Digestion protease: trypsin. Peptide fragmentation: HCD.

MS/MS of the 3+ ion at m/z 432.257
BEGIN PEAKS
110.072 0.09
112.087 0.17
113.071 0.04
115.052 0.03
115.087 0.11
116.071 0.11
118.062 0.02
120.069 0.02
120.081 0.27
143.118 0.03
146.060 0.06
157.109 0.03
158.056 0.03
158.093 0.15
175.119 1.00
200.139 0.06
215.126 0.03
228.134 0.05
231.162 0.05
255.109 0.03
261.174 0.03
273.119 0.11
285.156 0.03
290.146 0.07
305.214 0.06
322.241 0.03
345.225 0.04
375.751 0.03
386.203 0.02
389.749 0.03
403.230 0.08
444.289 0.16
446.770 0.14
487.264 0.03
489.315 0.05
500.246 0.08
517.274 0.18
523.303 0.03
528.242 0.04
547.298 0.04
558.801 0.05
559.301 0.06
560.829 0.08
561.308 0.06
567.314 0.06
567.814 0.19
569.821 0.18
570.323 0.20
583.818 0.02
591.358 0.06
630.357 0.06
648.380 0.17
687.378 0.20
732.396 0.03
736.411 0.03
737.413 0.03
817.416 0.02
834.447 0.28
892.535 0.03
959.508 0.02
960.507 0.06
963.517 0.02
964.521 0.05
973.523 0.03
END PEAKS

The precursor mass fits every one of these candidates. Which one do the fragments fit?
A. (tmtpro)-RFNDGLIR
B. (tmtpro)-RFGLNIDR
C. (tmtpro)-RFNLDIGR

Chosen: B ((tmtpro)-RFGLNIDR). Per candidate, the matched b and y ions number 5 for A, 12 for B and 6 for C.

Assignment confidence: 99%
Marked peaks:
175.119	y1 +R
290.146	y2 +D
403.230	y3 +I
517.274	y4 +N
630.357	y5 +L
687.378	y6 +G
834.447	y7 +F
231.162	b1^2 +(tmtpro)-R
389.749	b4^2 +FGL
892.535	b5 +N
446.770	b5^2
560.829	b7^2 +ID
157.109	y1-H2O
158.093	y1-NH3
273.119	y2-NH3
386.203	y3-NH3
500.246	y4-NH3
817.416	y7-NH3
591.358	b2-NH3
648.380	b3-NH3
200.139	int(LN-CO)
228.134	int(LN)
285.156	int(GLN)
112.087	Imm-R-NH3
120.081	Imm-F
305.214	whole tag